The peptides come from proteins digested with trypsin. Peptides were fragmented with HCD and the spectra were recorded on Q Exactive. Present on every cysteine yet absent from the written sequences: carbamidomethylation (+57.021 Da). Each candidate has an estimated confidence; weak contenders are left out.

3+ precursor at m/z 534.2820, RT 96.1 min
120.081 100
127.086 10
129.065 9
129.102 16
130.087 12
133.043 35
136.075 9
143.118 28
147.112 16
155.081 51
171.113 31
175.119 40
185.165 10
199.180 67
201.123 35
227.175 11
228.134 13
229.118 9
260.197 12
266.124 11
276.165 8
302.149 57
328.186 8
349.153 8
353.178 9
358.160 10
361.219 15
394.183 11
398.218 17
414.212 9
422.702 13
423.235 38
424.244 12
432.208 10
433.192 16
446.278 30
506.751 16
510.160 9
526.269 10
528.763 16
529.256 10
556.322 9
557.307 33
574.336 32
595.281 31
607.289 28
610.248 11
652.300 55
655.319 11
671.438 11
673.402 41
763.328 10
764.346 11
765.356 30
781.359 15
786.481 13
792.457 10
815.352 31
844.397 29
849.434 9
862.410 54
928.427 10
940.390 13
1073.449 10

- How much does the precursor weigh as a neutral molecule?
  1599.824 Da, where the mass equals 3 times (m/z − 1.00728).

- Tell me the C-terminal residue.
  Lysine, written K.

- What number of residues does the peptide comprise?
  It has 12 residues.

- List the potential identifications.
  * FIHQECLVQWLK: 99%

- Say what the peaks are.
  Imm-F at 120.081; y1-H2O at 129.102; y1-NH3 at 130.087; Imm-C(cam) at 133.043; y1 at 147.112; y2 at 260.197; b3 at 398.218; VQW internal at 414.212; y3 at 446.278; b4 at 526.269; y4-H2O at 556.322; y4-NH3 at 557.307; y4 at 574.336; b5 at 655.319; y5 at 673.402; y6 at 786.481; b6 at 815.352; b7 at 928.427
Likely co-fragmented peptide: AVLVDLEPGTMDSVR/3 at m/z 534.61, with b2 at 171.113; y1 at 175.119; y3 at 361.219; y5 at 607.289; y7 at 765.356; y8 at 862.410